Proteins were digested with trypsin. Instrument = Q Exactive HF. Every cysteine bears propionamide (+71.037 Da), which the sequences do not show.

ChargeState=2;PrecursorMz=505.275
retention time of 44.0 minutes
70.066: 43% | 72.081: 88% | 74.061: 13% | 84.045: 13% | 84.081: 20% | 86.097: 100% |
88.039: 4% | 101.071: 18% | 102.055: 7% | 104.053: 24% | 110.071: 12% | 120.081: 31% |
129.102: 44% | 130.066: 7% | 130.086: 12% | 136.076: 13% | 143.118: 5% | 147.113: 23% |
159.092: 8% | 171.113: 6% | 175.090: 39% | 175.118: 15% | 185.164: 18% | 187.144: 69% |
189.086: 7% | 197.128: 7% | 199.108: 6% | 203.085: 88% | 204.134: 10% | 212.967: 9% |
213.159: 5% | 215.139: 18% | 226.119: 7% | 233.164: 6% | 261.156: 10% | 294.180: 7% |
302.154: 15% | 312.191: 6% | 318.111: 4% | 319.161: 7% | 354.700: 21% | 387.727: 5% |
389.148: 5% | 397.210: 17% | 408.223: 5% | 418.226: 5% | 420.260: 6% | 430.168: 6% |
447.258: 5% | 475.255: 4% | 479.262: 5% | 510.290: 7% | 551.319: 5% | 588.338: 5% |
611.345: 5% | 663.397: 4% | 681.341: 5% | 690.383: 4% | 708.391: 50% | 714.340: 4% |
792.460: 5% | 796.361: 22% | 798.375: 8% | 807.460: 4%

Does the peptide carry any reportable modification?
No, none.

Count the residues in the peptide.
The peptide is 9 residues long.

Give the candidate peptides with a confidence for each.
MAVPTIYSK (confidence 99%)

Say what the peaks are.
ion	m/z
P immonium	70.07
V immonium	72.08
T immonium	74.06
K-NH3 immonium	84.08
L/I immonium	86.10
M immonium	104.05
y1-H2O	129.10
y1-NH3	130.09
Y immonium	136.08
int. AV-CO	143.12
y1	147.11
int. AV	171.11
a2	175.09
int. TI-CO	187.14
int. VP	197.13
int. PT	199.11
b2	203.09
int. TI	215.14
int. PTI-H2O	294.18
b3	302.15
int. PTI	312.19
y6^2	354.70
y3	397.21
int. PTIY	475.26
y4	510.29
y5	611.35
y6-H2O	690.38
y6	708.39
y7	807.46

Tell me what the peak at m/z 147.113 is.
m/z 147.113 is assigned as y1, that is, the last residue (K), charge 1+.